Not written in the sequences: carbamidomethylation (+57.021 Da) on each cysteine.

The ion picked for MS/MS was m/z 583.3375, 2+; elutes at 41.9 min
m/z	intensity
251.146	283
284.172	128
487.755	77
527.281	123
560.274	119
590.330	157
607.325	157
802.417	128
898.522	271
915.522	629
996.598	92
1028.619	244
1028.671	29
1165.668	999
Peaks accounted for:
251.146: b2
915.522: y8
1028.619: y9
1165.668: p
Likeliest peptide: HINNGLIEKK
Probability: 0.60
Other contenders: another sequence or form (0.40)

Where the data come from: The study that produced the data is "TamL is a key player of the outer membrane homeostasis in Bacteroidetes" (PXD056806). Source organism: Flavobacterium johnsoniae. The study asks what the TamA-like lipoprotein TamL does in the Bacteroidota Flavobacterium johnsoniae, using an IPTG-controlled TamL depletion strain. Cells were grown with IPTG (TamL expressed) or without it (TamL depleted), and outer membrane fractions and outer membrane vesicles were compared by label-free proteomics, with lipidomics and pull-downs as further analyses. The sample: medium: CYE medium. Cleavage enzyme: trypsin. Analysis was carried out on timsTOF Pro.